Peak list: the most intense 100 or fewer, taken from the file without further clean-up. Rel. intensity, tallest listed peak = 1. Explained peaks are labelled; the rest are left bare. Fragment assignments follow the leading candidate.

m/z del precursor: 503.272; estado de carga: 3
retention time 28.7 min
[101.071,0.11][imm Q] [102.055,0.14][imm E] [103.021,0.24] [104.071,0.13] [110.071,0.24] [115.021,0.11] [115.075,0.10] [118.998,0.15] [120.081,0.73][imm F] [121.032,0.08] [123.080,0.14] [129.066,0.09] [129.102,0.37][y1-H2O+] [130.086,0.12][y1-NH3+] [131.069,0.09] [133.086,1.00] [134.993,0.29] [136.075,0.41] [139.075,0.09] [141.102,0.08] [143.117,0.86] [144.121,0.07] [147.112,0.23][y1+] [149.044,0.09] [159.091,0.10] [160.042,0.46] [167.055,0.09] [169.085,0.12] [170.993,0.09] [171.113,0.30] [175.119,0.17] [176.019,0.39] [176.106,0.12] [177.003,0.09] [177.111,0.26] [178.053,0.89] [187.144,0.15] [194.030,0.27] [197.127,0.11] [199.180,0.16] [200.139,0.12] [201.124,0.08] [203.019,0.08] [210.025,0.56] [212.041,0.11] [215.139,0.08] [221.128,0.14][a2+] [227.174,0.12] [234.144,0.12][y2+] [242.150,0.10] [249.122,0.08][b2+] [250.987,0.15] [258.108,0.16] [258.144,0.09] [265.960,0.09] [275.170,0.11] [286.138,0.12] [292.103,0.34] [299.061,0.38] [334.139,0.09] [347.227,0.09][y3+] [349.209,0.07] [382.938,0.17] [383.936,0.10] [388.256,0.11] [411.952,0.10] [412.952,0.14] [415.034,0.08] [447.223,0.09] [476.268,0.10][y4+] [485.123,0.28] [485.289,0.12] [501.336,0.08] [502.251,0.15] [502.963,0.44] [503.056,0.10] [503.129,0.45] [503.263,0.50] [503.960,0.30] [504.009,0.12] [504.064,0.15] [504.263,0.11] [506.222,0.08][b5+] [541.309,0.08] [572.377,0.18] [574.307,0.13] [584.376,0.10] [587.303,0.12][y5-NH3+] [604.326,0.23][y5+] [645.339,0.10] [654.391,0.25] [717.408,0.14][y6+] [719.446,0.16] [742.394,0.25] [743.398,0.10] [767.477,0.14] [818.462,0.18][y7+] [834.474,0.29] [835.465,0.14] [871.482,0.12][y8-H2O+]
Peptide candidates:
  FTAGEIATIQELSK, fairly confident, 90%
Chemical formula: C67H110N16O23; Share of listed intensity explained: 16%; Bond coverage: 9 of 13; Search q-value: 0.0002; From protein: Intraflagellar transport-associated protein (Iftap, Q9CQI4); Protein positions: 216-229; Observed mass: 1506.794 Da; Order taken from the database: F1-T2, A3-E5, I6-A7

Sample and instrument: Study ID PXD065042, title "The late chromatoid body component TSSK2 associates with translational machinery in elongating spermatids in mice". This sample is of Mus musculus origin. Experimental condition: strain: C57BL/6; material: testis lysate; treatment: anti-TSSK2 immunoprecipitation; extract: co-immunoprecipitation on Protein G beads. The digesting enzyme was trypsin. Setup: Q Exactive HF, HCD.